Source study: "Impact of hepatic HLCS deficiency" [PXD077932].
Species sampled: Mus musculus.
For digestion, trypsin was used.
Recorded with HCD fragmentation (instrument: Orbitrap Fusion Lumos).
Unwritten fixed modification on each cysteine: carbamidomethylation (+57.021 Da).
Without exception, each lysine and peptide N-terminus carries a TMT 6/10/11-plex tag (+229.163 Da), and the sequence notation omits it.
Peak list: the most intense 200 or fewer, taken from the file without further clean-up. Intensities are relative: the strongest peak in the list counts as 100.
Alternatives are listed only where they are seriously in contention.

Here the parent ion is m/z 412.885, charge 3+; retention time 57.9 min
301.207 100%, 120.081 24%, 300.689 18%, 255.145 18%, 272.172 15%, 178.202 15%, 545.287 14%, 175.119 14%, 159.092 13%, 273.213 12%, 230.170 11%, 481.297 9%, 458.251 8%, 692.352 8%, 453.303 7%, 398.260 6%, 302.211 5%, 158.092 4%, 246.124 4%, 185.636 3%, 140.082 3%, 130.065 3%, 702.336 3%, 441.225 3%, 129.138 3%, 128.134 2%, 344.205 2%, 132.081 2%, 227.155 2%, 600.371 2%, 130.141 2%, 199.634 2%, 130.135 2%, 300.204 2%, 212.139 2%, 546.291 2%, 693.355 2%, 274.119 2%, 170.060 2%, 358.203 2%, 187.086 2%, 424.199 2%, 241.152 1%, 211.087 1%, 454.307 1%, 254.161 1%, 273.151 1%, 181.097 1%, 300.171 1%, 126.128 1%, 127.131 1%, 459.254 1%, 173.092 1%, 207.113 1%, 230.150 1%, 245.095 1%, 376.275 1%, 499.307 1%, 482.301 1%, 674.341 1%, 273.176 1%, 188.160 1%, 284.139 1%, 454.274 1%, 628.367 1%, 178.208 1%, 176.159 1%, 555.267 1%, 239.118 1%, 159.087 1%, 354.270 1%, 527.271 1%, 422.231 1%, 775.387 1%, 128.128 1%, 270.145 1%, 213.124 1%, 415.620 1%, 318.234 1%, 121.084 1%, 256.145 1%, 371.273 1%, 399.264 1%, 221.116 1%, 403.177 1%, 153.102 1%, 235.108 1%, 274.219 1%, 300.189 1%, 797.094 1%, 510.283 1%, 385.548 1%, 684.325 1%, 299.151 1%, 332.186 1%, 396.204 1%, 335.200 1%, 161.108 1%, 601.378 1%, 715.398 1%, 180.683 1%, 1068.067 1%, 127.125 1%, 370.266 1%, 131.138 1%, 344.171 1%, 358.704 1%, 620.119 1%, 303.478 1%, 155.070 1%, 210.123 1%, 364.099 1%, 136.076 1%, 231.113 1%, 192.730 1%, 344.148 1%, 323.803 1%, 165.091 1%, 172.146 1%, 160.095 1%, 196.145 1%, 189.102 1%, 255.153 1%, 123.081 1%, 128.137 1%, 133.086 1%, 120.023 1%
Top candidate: APM[Oxidation]FSWPR
Confidence in the match: firm
Mods: oxidation on M3 | Matched intensity: 66% | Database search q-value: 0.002 | From protein: Carbamoyl-phosphate synthase [ammonia], mitochondrial (Cps1, Q8C196) | Taxon: Mus musculus | Observed mass: 1235.633 Da
Peaks accounted for: imm. F at 120.08, imm. F isotope at 121.08, reporter ion at 126.13, reporter ion at 127.13, reporter ion at 127.13, reporter ion at 128.13, reporter ion at 128.13, reporter ion at 128.14, reporter ion at 129.14, reporter ion at 130.14, reporter ion at 130.14, reporter ion at 131.14, y1-NH3 at 158.09, imm. W at 159.09, imm. W isotope at 160.10, y1 at 175.12, int FS-CO at 207.11, y3-NH3 2+ at 221.12, whole tag at 230.17, int FS at 235.11, int PM[Oxidation] at 245.10, int SW-CO at 246.12, y2-H2O at 254.16, y2-NH3 at 255.15, int WP-CO at 256.15, y2 at 272.17, y2 isotope at 273.18, a1 at 273.21, int SW at 274.12, a1 isotope at 274.22, int WP at 284.14, b1 at 301.21, b1 isotope at 302.21, a2 at 370.27, b2 at 398.26, b2 isotope at 399.26, y3-NH3 at 441.23, y3 at 458.25, y3 isotope at 459.25, b3-CH4SO at 481.30, b3-CH4SO isotope at 482.30, y4-H2O at 527.27, b4-CH4SO at 628.37, b5-CH4SO at 715.40, y6-CH4SO at 775.39